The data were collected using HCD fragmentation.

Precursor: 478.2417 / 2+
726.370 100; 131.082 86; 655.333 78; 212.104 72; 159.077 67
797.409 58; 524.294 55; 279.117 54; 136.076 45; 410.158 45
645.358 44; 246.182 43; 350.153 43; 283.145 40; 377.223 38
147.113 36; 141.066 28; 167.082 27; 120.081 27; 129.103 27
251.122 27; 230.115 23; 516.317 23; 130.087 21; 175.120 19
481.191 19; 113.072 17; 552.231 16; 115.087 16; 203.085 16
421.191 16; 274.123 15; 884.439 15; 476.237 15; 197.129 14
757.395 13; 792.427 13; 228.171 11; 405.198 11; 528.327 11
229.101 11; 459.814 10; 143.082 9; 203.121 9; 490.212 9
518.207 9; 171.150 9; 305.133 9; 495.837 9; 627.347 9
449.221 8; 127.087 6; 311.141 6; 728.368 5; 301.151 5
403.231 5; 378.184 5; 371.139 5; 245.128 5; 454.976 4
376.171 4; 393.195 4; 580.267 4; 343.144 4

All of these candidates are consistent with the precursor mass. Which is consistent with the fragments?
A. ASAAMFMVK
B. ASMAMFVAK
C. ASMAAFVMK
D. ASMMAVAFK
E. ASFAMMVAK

Option A, ASAAMFMVK.

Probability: 99%
Matched peaks: 115.09 is internal AA-CO, 120.08 is immonium F, 129.10 is y1-H2O, 130.09 is y1-NH3, 131.08 is a2, 141.07 is b2-H2O, 143.08 is internal AA, 147.11 is y1, 159.08 is b2, 203.09 is internal AM, 212.10 is b3-H2O, 228.17 is y2-H2O, 230.12 is b3, 246.18 is y2, 251.12 is internal MF-CO, 274.12 is internal AAM, 279.12 is internal MF, 283.15 is b4-H2O, 301.15 is b4, 350.15 is internal AMF, 377.22 is y3, 378.18 is internal FMV, 410.16 is internal MFM, 421.19 is internal AAMF, 524.29 is y4, 655.33 is y5, 726.37 is y6, 797.41 is y7, 884.44 is y8